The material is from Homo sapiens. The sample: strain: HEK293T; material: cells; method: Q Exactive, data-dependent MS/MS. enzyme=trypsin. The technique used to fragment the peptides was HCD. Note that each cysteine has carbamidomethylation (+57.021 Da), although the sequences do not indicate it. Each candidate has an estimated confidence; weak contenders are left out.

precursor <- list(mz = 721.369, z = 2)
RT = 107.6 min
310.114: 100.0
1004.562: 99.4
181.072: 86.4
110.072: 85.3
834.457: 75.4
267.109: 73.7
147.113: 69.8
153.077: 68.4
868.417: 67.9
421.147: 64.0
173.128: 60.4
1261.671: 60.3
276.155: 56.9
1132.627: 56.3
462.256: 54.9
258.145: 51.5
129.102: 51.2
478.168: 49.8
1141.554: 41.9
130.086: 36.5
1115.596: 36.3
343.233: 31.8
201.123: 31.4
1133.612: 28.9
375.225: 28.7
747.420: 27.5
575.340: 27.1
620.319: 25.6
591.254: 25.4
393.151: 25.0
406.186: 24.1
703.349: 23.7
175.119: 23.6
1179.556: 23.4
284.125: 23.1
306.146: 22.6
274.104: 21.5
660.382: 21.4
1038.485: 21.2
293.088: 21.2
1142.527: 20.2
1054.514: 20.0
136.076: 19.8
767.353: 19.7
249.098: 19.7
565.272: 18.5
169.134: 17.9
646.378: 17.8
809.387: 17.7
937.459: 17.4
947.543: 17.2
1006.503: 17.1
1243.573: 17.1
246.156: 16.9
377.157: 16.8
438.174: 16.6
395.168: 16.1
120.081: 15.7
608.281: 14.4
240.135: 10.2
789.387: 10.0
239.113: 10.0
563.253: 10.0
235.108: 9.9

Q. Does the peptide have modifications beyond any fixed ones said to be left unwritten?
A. Yes, this peptide carries carbamylation on the N-terminus.

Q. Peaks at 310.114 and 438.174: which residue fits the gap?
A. Observed difference: 128.060. Matching residue: glutamine (Q). Residue mass: 128.059.

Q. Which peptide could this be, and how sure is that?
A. (+43.01)-HEQGLSTALSVEK, 99%

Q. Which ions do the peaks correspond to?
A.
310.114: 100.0 [b2]
1004.562: 99.4 [y10]
181.072: 86.4 [b1]
110.072: 85.3 [imm H]
834.457: 75.4 [y8]
267.109: 73.7 [?]
147.113: 69.8 [y1]
153.077: 68.4 [a1]
868.417: 67.9 [?]
421.147: 64.0 [b3-NH3]
173.128: 60.4 [int(LS-CO)]
1261.671: 60.3 [y12]
276.155: 56.9 [y2]
1132.627: 56.3 [y11]
462.256: 54.9 [y4]
258.145: 51.5 [y2-H2O]
129.102: 51.2 [y1-H2O]
478.168: 49.8 [b4-NH3]
1141.554: 41.9 [?]
130.086: 36.5 [y1-NH3]
1115.596: 36.3 [y11-NH3]
343.233: 31.8 [?]
201.123: 31.4 [int(LS)]
1133.612: 28.9 [?]
375.225: 28.7 [y3]
747.420: 27.5 [y7]
575.340: 27.1 [y5]
620.319: 25.6 [?]
591.254: 25.4 [b5-NH3]
393.151: 25.0 [?]
406.186: 24.1 [?]
703.349: 23.7 [?]
175.119: 23.6 [?]
1179.556: 23.4 [?]
284.125: 23.1 [?]
306.146: 22.6 [?]
274.104: 21.5 [?]
660.382: 21.4 [?]
1038.485: 21.2 [?]
293.088: 21.2 [?]
1142.527: 20.2 [?]
1054.514: 20.0 [?]
136.076: 19.8 [?]
767.353: 19.7 [?]
249.098: 19.7 [?]
565.272: 18.5 [?]
169.134: 17.9 [?]
646.378: 17.8 [y6]
809.387: 17.7 [?]
937.459: 17.4 [?]
947.543: 17.2 [y9]
1006.503: 17.1 [?]
1243.573: 17.1 [?]
246.156: 16.9 [?]
377.157: 16.8 [?]
438.174: 16.6 [b3]
395.168: 16.1 [?]
120.081: 15.7 [?]
608.281: 14.4 [b5]
240.135: 10.2 [?]
789.387: 10.0 [?]
239.113: 10.0 [?]
563.253: 10.0 [?]
235.108: 9.9 [?]

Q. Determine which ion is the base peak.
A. The peak at m/z 310.114 is b2: the first 2 residues (HE), charge 1+.

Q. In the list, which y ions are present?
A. y1, y2, y3, y4, y5, y6, y7, y8, y9, y10, y11 and y12.

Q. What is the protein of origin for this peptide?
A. Splicing factor 45 (RBM17, Q96I25), residues 257 to 269.

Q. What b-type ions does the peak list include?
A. b1, b2, b3 and b5.